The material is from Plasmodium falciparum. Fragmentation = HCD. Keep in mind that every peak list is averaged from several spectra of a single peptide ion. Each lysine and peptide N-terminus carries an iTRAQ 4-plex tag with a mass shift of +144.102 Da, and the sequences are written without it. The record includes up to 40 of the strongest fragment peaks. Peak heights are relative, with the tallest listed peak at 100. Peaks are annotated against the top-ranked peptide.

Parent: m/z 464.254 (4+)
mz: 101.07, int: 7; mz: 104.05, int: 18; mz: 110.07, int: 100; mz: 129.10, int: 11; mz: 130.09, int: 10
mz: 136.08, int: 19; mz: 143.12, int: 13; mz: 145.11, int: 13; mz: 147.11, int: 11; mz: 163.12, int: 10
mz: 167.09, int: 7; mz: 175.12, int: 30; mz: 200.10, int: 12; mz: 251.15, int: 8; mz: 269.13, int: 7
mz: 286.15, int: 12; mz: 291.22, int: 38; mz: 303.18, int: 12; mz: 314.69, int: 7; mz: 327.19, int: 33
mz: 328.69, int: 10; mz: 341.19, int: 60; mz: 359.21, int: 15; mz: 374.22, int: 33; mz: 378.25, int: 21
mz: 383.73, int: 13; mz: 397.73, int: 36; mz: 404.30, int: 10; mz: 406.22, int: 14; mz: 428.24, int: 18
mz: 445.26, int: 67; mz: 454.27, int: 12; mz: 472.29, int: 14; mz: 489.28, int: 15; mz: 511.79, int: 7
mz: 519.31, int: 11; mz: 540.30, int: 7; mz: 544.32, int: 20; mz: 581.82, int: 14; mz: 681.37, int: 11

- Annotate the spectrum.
  101.07 [immonium Q]; 104.05 [immonium M]; 110.07 [immonium H]; 136.08 [immonium Y]; 145.11 [cleaved tag]; 175.12 [y1]; 200.10 [internal AQ]; 251.15 [internal HL]; 286.15 [y2-NH3]; 303.18 [y2]; 341.19 [b4++]; 374.22 [y3]; 397.73 [b5++]; 445.26 [y4]; 454.27 [b6++]; 544.32 [y5]; 581.82 [b9-NH3++]; 681.37 [b4]

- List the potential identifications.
  YHVHLLNGTMVAAQR
Match confidence: 99%

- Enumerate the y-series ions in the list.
  y1, y2, y3, y4 and y5.

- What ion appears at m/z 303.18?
  mz=303.18; ion=y2; description=the last 2 residues (QR), charge 1+